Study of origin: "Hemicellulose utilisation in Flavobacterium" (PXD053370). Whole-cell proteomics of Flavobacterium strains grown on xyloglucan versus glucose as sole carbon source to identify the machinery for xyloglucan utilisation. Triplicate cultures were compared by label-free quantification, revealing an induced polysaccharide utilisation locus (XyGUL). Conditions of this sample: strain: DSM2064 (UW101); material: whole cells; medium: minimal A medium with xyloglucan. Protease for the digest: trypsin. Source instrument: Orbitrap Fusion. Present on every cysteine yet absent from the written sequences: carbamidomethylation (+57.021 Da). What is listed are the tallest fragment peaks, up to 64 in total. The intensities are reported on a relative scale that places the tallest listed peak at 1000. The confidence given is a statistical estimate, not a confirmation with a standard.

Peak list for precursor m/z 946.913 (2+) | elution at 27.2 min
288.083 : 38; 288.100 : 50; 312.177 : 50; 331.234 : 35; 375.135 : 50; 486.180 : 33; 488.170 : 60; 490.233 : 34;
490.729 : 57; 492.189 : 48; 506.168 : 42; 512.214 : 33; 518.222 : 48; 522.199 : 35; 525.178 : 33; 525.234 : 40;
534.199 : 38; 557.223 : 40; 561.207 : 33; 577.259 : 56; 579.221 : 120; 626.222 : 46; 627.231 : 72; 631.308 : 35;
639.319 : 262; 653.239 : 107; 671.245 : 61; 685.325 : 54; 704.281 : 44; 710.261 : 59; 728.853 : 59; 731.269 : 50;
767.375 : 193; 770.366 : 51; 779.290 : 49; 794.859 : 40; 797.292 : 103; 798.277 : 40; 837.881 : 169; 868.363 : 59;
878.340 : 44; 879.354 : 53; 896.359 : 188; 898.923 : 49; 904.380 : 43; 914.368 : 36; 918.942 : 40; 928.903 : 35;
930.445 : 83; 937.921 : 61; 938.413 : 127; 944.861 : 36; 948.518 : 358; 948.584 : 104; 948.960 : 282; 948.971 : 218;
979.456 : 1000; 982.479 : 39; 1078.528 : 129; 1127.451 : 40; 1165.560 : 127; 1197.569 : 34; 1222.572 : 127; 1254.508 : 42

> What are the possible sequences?
SMSMSFGSVPDQPETHR (confidence 99%)

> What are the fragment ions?
y8 = 979.456; y5 = 639.319; y6 = 767.375; b9-H2O = 896.359; y15++ = 837.881; y9 = 1078.528; p-NH3++ = 938.413; y10 = 1165.560; y11 = 1222.572; b6-H2O = 653.239; b8-H2O = 797.292; b6 = 671.245; p-H2O++ = 937.921; y13++ = 728.853; b7-H2O = 710.261; y12++ = 685.325; b3-H2O = 288.100; y2 = 312.177; b5-H2O = 506.168; b12 = 1254.508; y4-NH3 = 525.234; b9 = 914.368; y8++ = 490.233

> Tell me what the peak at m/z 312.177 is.
Ion: y2. m/z: 312.177. Corresponds to the last 2 residues (HR), charge 1+.

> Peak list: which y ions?
y2, y5, y6, y8, y9, y10, y11, y12, y13 and y15.

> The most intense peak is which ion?
The signal at m/z 979.456 is annotated y8: the last 8 residues (PDQPETHR), charge 1+.

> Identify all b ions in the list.
b6, b9 and b12.